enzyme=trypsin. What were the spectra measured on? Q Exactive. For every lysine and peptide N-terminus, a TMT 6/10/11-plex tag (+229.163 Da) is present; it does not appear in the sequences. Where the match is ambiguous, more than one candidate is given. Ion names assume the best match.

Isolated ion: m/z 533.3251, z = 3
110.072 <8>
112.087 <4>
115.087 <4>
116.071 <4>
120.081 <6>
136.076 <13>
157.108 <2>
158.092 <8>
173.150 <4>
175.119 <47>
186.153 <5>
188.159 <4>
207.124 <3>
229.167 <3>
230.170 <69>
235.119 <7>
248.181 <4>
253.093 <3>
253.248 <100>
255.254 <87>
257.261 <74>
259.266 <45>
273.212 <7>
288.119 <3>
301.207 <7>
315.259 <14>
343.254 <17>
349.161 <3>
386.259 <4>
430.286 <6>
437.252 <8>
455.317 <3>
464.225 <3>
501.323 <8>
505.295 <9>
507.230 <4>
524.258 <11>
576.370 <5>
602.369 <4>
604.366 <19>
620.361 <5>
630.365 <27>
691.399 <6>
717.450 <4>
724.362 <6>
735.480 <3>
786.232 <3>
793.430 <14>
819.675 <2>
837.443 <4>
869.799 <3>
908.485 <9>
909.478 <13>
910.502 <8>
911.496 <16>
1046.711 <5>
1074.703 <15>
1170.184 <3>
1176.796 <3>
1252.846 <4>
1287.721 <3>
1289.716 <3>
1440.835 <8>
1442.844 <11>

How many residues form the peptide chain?
It has 10 residues.

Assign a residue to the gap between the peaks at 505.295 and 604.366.
Observed 99.071, residue mass 99.068, matched to valine (V).

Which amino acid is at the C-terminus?
R (arginine).

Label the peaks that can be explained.
H immonium 110.072, R-NH3 immonium 112.087, F immonium 120.081, y1-H2O 157.108, y1-NH3 158.092, y1 175.119, cleaved tag 230.170, a1 273.212, b1 301.207, b3 505.295, y4-NH3 507.230, y4 524.258, a4 576.370, b4 604.366, b5 717.450, a6 1046.711, b6 1074.703

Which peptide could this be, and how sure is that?
AFGVIKPHDR [0.99]
Likely interfering peptide: LSAEYVR, charge 2, m/z 533.81; its peaks: b2 430.286, y3 437.252, b3 501.323, b4 630.365, y6 724.362, b5 793.430